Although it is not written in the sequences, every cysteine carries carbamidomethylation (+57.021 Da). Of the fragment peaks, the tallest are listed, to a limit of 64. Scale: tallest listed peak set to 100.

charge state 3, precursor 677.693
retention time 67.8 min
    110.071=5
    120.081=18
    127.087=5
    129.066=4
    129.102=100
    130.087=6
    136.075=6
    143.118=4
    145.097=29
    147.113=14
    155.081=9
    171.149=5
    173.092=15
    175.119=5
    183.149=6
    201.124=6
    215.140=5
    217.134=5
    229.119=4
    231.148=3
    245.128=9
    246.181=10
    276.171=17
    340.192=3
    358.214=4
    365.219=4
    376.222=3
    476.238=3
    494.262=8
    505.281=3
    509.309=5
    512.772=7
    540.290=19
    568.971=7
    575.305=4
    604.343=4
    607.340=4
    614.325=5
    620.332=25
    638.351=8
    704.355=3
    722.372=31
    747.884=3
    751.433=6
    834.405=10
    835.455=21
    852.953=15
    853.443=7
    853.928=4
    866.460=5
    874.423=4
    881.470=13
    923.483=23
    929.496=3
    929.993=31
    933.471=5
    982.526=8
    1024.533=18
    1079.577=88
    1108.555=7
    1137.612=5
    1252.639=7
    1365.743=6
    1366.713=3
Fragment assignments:
ion	m/z
y1 +K	147.113
y4 +SFK	509.309
y5 +E	638.351
y6 +L	751.433
y6^2+	376.222
y7 +D	866.460
y8 +G	923.483
y9 +T	1024.533
y9^2+	512.772
y10 +L	1137.612
y11 +D	1252.639
y12 +L	1365.743
y13^2+ +E	747.884
y15^2+ +PL	852.953
y16^2+ +G	881.470
y17^2+ +P	929.993
b2 +TA	173.092
y1-H2O	129.102
y1-NH3	130.087
y5-H2O	620.332
b2-H2O	155.081
a2	145.097
internal PGPL	365.219
internal PGPLE	494.262
imm F	120.081
Putative peptide: TAPGPLELDLTGDLESFKK
Probability correct: 99%
Mods: none | Elemental formula: C91H147N21O31 | Calculated mass: 2030.0572 Da | Explained intensity: 52% | Backbone bonds with an ion: 14 of 18 | Species: Mus musculus | Specificity: one end was not made by the enzyme | Order not fixed by the main ion series: T1-A2, P5-L6, S16-K18

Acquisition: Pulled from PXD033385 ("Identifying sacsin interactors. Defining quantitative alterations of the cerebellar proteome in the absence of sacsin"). Species listed for the study: Homo sapiens and Mus musculus. Experimental condition: strain: C57BL/6; material: cerebellum; genotype: Sacs knockout; extract: whole tissue lysate (8 M urea); method: Orbitrap Exploris 480. The peptides result from digestion with trypsin. Peptide fragmentation: HCD.